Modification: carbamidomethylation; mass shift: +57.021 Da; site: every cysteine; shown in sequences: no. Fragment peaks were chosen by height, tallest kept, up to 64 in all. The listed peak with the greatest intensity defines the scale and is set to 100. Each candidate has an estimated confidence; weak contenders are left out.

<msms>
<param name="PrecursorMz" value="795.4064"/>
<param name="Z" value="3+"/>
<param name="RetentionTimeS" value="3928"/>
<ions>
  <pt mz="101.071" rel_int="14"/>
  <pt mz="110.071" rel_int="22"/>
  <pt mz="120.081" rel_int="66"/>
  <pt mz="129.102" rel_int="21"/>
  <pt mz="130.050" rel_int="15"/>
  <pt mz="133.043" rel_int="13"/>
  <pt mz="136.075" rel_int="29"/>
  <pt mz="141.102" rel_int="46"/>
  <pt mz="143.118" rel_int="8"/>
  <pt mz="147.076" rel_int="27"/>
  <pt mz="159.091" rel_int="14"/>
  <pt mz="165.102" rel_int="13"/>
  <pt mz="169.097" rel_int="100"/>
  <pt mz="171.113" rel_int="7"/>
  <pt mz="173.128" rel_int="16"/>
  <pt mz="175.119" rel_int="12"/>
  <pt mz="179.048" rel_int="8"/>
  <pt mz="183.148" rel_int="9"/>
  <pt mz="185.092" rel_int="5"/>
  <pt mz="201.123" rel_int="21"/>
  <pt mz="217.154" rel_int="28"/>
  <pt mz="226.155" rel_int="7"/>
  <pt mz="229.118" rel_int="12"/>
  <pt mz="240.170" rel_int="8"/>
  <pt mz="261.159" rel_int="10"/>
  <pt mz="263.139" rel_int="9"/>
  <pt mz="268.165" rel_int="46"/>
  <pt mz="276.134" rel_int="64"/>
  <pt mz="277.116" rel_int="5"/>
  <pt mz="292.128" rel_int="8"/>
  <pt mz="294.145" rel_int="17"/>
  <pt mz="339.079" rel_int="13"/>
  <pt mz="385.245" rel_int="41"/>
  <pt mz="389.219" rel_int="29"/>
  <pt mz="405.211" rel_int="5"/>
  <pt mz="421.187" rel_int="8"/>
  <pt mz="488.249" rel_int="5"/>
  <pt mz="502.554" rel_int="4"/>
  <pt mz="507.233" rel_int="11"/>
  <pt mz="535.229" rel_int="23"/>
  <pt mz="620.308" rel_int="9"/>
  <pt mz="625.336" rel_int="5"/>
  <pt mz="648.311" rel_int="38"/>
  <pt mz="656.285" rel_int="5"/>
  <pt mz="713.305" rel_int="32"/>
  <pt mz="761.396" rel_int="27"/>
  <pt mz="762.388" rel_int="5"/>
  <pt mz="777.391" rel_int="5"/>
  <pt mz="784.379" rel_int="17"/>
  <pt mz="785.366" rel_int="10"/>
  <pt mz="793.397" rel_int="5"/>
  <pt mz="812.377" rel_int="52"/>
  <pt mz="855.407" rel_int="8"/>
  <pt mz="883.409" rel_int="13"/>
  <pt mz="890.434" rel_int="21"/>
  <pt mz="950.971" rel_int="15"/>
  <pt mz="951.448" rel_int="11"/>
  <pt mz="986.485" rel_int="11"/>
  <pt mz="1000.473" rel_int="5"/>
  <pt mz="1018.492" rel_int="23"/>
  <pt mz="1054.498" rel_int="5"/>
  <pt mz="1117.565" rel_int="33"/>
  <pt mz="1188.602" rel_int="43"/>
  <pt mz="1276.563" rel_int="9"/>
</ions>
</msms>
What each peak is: y2 +VV at 217.15, y4 +PA at 385.25, b4 at 535.23, b5 +L at 648.31, b6 +L at 761.40, b7 +E at 890.43, b8 +Q at 1018.49, b9 +V at 1117.57, b10 +A at 1188.60, b14++ at 793.40, b18++ at 1000.47, a4 at 507.23, internal VAP at 268.17, internal PKGDEE at 656.29, Q immonium at 101.07, H immonium at 110.07, Y immonium at 136.08
Proposed sequence: AYYHLLEQVAPKGDEEGVPAVV - 99%
Calculated mass: 2383.2060 Da
Precursor error: -3.6 ppm
Share of listed intensity explained: 34%
Bonds covered: 10 of 21
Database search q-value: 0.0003
Protein: Plastin-2 (LCP1, P13796)
Protein positions: 298-319
Organism: Homo sapiens
Peptide ends: one end was not made by the enzyme

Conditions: The study covers Mycobacterium tuberculosis and Homo sapiens. Recorded for this sample: extract: FASP tryptic digest. Enzyme used for proteolysis: trypsin. Data were collected with HCD fragmentation on Q Exactive.